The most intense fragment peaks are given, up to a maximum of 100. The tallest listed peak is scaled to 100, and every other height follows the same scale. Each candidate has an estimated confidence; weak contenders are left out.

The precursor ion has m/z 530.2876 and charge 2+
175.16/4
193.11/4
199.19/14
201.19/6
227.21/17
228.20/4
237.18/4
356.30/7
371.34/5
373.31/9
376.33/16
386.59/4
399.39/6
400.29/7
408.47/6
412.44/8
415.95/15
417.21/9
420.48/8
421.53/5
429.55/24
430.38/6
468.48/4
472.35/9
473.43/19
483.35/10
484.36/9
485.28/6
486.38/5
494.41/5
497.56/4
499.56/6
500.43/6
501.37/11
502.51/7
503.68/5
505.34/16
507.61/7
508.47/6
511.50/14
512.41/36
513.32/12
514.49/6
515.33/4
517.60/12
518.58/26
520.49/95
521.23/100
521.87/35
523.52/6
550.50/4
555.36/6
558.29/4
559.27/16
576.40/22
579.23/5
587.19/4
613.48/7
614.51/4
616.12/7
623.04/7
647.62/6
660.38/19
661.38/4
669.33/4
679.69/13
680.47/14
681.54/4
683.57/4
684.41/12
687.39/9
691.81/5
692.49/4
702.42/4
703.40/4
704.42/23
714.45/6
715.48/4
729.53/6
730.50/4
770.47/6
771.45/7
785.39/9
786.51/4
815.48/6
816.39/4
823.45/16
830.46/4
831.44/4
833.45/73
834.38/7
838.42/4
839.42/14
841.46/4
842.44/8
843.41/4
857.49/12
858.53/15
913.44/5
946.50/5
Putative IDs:
#1 LLEQAETQK, probability 99%
Mods: none
Chemical formula: C45H78N12O17
Monoisotopic mass: 1058.5608 Da
Precursor error: -0.1 ppm
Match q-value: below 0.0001
Observed mass: 1058.561 Da
Order not shown by the fragments: none
Labelled peaks: 521.23 is precursor-18^2, 833.45 is y7, 704.42 is y6, 576.40 is y5, 227.21 is b2, 376.33 is y3, 505.34 is y4, 199.19 is a2, 684.41 is b6, 687.39 is y6-17, 785.39 is b7, 417.21 is y7^2, 834.38 is y7+i, 356.30 is b3, 555.36 is b5, 815.48 is y7-18, 913.44 is b8, 946.50 is y8, 786.51 is b7+i

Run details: The sample was sourced from Magallana gigas. Sample conditions: material: gill mitochondria; extract: phosphoprotein-enriched mitochondrial proteins. The sample was digested using trypsin. Expect fragment mass errors of up to 0.5 m/z.